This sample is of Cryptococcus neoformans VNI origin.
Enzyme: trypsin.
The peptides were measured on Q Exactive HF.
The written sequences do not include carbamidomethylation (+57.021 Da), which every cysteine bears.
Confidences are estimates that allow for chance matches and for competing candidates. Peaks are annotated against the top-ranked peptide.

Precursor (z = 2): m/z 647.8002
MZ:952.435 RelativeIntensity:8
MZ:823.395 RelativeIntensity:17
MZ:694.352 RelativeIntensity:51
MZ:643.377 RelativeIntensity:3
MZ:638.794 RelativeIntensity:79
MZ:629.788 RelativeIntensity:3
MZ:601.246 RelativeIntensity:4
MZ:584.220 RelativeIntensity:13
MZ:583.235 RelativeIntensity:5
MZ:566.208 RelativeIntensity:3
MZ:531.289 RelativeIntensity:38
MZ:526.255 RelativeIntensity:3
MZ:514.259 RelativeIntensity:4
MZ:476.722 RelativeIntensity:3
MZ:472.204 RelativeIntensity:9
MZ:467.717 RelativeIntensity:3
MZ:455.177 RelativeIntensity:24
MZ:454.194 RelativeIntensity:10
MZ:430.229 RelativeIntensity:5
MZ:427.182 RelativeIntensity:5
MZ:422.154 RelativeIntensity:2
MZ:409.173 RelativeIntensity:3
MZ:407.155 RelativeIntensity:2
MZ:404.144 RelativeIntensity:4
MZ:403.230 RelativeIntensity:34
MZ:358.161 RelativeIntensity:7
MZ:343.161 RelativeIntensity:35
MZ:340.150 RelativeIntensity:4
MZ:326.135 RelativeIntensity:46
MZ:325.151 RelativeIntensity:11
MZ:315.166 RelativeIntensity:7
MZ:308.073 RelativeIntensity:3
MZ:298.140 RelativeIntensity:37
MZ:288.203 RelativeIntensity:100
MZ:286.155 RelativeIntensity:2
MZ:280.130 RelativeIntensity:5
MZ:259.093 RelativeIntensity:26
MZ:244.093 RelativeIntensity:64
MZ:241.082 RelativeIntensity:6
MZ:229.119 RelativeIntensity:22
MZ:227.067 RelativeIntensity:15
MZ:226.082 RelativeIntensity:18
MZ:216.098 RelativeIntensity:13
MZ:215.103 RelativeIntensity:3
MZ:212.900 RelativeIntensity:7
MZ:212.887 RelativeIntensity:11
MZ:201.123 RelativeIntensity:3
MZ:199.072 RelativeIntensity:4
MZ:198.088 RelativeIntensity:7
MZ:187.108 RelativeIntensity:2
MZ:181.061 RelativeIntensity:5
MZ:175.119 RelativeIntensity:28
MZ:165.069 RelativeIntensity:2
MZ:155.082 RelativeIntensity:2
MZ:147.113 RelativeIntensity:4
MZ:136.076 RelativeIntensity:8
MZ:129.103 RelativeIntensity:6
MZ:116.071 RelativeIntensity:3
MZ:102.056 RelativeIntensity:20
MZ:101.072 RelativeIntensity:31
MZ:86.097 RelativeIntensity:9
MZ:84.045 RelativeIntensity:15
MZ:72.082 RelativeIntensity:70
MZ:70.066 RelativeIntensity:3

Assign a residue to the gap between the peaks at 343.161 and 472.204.
Observed difference: 129.043. Matching residue: glutamate (E). Residue mass: 129.043.

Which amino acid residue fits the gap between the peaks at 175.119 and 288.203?
The observed gap, 113.084, agrees with the residue mass of leucine or isoleucine (L/I), 113.084.

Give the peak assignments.
| m/z | ion |
|---|---|
| 175.119 | y1 |
| 288.203 | y2 |
| 403.230 | y3 |
| 531.289 | y4 |
| 694.352 | y5 |
| 823.395 | y6 |
| 952.435 | y7 |
| 476.722 | y7++ |
| 526.255 | y8++ |
| 244.093 | b2 |
| 343.161 | b3 |
| 472.204 | b4 |
| 601.246 | b5 |
| 514.259 | y4-NH3 |
| 467.717 | y7-H2O++ |
| 226.082 | b2-H2O |
| 227.067 | b2-NH3 |
| 325.151 | b3-H2O |
| 326.135 | b3-NH3 |
| 454.194 | b4-H2O |
| 455.177 | b4-NH3 |
| 583.235 | b5-H2O |
| 584.220 | b5-NH3 |
| 101.072 | a1 |
| 216.098 | a2 |
| 315.166 | a3 |
| 638.794 | prec-H2O++ |
| 187.108 | internal-DV-CO |
| 201.123 | internal-VE-CO |
| 215.103 | internal-DV |
| 229.119 | internal-VE |
| 241.082 | internal-EE-H2O |
| 259.093 | internal-EE |
| 340.150 | internal-VEE-H2O |
| 358.161 | internal-VEE |
| 404.144 | internal-EEY-H2O |
| 407.155 | internal-YQD |
| 422.154 | internal-EEY |
| 72.082 | imm V |
| 84.045 | imm E-H2O |
| 86.097 | imm L/I |
| 102.056 | imm E |
| 136.076 | imm Y |

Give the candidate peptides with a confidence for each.
  QDVEEYQDLR 0.99

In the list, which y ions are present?
y1, y2, y3, y4, y5, y6, y7 and y8.

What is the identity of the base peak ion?
m/z: 288.203 | Ion: y2 | Description: the last 2 residues (LR), charge 1+

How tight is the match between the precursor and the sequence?
Calc. m/z 647.7991, error +1.6 ppm.